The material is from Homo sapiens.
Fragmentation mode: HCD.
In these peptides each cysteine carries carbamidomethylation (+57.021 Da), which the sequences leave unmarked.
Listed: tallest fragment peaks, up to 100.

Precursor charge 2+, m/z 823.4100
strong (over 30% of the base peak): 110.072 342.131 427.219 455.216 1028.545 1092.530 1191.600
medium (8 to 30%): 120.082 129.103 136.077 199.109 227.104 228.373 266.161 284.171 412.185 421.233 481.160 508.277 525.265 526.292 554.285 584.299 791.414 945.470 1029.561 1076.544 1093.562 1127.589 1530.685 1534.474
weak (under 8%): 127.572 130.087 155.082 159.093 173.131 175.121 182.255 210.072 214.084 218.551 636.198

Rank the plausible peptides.
PEDIVFM[Oxidation]TIYHHK, probability 99%

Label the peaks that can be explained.
284.171 (y2), 421.233 (y3), 584.299 (y4), 945.470 (y7), 1092.530 (y8), 1191.600 (y9), 227.104 (b2), 342.131 (b3), 455.216 (b4), 554.285 (b5), 129.103 (y1-H2O), 130.087 (y1-NH3), 266.161 (y2-H2O), 199.109 (a2), 427.219 (a4), 526.292 (a5), 791.414 (prec-CH4SO++), 110.072 (immonium H), 120.082 (immonium F), 136.077 (immonium Y)

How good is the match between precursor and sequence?
Expected m/z 823.4058; deviation +5.1 ppm.